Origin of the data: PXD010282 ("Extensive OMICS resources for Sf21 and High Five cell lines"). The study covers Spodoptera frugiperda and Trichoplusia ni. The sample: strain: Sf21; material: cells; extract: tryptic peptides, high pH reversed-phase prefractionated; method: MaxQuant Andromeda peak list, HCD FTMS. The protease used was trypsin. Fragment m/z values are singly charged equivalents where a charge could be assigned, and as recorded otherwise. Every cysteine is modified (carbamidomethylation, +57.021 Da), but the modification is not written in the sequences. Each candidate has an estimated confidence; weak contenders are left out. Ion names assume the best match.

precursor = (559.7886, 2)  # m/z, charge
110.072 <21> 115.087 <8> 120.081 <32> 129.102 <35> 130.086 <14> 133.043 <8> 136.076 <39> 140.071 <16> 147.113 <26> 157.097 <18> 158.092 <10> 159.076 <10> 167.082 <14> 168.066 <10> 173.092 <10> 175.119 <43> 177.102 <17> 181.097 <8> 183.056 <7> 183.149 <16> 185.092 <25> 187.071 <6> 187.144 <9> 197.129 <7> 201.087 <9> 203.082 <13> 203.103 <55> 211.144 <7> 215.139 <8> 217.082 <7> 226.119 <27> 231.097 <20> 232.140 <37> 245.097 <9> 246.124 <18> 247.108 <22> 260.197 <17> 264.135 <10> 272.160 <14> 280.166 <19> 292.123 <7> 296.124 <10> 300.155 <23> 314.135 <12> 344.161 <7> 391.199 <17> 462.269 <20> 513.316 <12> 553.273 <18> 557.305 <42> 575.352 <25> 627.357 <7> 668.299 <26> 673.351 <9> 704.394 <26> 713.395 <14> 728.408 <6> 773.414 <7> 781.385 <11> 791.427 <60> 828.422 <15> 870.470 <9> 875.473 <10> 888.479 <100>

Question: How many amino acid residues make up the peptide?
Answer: The peptide is 10 residues long.

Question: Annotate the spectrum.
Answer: y1 at 175.12, y4 at 462.27, y5 at 575.35, y6 at 704.39, y7 at 791.43, y8 at 888.48, b2 at 231.10, y1-NH3 at 158.09, y7-H2O at 773.41, y8-H2O at 870.47, a2 at 203.10, a3 at 300.16, internal-EPS-H2O at 296.12, internal-EPS at 314.14

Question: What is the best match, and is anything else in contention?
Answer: TEPSELSSLR - 0.99

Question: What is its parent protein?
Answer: Lateral signaling target protein 2 homolog (LOC118270289, A0A9R0DWL9, Spodoptera frugiperda), residues 427 to 436; it is shared, with other genes numbering 1.

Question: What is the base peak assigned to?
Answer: mz=888.479; ion=y8; description=the last 8 residues (PSELSSLR), charge 1+